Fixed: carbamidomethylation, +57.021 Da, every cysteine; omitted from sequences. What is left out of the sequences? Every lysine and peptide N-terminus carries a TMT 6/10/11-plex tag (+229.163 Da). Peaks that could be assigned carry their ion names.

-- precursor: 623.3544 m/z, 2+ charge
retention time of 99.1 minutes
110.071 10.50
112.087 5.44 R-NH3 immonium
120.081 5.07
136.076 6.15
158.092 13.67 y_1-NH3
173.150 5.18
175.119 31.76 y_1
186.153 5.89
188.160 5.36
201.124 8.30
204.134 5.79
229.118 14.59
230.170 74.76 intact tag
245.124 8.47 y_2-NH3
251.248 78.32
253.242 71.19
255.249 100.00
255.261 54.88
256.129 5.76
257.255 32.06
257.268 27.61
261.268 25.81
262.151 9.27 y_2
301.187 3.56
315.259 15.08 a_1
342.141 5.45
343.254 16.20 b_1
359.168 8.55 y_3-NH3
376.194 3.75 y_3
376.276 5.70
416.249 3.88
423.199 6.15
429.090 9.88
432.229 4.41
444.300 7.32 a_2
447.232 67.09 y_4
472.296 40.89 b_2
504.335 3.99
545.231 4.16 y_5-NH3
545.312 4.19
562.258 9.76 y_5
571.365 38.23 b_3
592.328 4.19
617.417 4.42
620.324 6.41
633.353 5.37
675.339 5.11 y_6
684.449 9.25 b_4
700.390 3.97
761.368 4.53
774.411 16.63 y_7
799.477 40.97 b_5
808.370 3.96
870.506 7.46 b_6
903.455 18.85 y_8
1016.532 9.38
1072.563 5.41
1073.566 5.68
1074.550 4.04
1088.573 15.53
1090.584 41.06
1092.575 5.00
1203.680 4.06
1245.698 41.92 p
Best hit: LEVLDANSR 0.99
Molecular formula: C50[13C]4H93N14[15N]O18; Backbone bonds with an ion: 8 of 8; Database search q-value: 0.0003; Observed mass: 1244.694 Da; Order not shown by the fragments: none

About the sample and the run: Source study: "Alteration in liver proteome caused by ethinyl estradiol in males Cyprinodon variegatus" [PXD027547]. Sample source (organism): Cyprinodon variegatus. Experimental condition: run type: fraction series; material: liver; sex: male; TMT mix: 5 ethinyl estradiol 100 ng/L pools and 5 solvent control (DMSO) pools; time: 7 days exposure. For digestion, trypsin was used. Mass spectrometer used: LTQ Orbitrap Elite.